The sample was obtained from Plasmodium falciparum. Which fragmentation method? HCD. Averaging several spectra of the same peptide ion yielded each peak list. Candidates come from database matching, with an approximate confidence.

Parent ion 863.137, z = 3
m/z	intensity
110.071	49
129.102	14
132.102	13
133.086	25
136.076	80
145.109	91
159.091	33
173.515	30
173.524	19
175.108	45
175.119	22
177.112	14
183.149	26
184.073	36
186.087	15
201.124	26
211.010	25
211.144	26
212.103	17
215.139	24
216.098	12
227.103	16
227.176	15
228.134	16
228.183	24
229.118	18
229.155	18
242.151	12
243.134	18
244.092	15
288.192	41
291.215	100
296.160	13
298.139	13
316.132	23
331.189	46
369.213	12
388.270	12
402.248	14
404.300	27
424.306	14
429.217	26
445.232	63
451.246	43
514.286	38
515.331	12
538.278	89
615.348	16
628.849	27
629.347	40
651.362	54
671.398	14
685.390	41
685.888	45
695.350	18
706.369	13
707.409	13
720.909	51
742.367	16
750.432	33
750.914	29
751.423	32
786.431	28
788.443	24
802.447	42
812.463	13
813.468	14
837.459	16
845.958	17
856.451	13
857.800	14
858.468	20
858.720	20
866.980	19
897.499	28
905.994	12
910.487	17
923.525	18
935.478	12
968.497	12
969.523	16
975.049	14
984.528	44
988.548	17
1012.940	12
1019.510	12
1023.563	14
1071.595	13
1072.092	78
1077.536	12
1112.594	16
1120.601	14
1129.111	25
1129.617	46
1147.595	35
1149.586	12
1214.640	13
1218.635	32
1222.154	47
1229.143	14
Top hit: (+144.10)-WNPAEIEK(+144.10)LAYSFVLSC(+57.02)K(+144.10)
P(correct): 99%
PTMs: an iTRAQ 4-plex tag on the N-terminus, an iTRAQ 4-plex tag on K8, carbamidomethylation on C17 and an iTRAQ 4-plex tag on K18 | Monoisotopic mass: 2586.3882 Da | Explained intensity: 55% | Backbone bonds with an ion: 15 of 17 | From protein: High molecular weight rhoptry protein 2 (RhopH2, C0H571) | Protein positions: 896-913 | Species: Plasmodium falciparum | Order not shown by the fragments: A4-E5, E7-K8
Identified fragments: 291.215 (y(1)), 145.109 (cleaved tag), 538.278 (y(3)), 136.076 (imm(Y)), 1072.092 (y(16)++), 445.232 (b(2)), 651.362 (y(4)), 720.909 (b(10)++), 331.189 (b(1)), 1129.617 (y(17)++ M+1), 685.888 (b(9)++ M+1), 451.246 (y(2)), 802.447 (b(11)++), 685.390 (b(9)++), 629.347 (b(8)++ M+1), 514.286 (a(3)), 1147.595 (y(8)), 159.091 (imm(W)), 750.432 (y(5)), 1218.635 (y(9)), 751.423 (y(5) M+1), 897.499 (y(6)), 628.849 (b(8)++), 201.124 (internal LS), 1129.111 (y(17)++), 215.139 (internal EI-CO), 858.468 (y(12)-NH3++), 866.980 (y(12)++), 243.134 (internal EI), 923.525 (y(13)++), 845.958 (b(12)++), 910.487 (b(13)-H2O++), 212.103 (internal NP), 742.367 (b(5)), 402.248 (internal EK(+144.10)), 1120.601 (y(17)-NH3++), 1023.563 (y(15)++), 298.139 (internal PAE), 812.463 (internal PAEIEK(+144.10)), 515.331 (internal IEK(+144.10))